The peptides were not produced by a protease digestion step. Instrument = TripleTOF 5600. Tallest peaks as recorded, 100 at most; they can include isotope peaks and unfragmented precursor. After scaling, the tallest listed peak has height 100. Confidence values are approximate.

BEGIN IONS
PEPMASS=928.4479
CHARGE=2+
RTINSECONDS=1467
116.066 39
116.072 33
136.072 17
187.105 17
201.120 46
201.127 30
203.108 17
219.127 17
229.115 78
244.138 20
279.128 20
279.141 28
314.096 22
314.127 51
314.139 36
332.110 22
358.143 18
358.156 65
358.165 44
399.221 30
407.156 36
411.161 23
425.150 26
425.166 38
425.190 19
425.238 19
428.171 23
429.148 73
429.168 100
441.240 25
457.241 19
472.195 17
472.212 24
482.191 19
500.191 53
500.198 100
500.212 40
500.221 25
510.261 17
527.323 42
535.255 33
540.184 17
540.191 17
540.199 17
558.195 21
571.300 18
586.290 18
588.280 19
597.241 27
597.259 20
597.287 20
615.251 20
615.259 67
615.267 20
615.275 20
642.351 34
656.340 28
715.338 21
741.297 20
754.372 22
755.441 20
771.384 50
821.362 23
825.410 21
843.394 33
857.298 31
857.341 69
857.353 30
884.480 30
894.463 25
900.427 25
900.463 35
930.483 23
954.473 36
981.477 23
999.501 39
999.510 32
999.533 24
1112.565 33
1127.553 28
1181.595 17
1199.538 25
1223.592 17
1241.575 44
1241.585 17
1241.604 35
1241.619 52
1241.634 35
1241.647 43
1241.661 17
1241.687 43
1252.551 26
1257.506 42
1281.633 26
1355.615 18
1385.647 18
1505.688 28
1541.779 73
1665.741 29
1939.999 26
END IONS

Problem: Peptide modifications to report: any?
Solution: None to report.

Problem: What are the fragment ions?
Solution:
  116.072 y1
  187.105 y2
  201.120 a2
  229.115 b2
  314.096 int DTD-18
  332.110 int DTD
  358.156 int EID
  358.165 b3
  399.221 int EGVI
  500.198 y5-18
  586.290 b5
  597.259 y6-18
  615.259 y6
  825.410 b7-18
  843.394 b7
  857.353 y8
  900.427 b8
  981.477 b9-18
  999.501 b9
  1112.565 b10
  1223.592 b11-18
  1241.619 b11
  1252.551 y12-18
  1385.647 y13

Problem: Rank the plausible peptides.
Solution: DLEIDKEGVIEPDTDAP (99%)

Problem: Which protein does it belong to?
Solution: Putative protein FAM10A4 (ST13P4, Q8IZP2), residues 76 to 92; number of other genes with the same peptide: 2.

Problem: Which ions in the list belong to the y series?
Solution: y1, y2, y6, y8 and y13.

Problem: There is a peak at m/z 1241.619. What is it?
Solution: Peak m/z 1241.619 -> b11: the first 11 residues (DLEIDKEGVIE), charge 1+.

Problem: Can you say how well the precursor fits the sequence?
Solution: Using the theoretical m/z of 928.4440, one obtains an error of +4.2 ppm.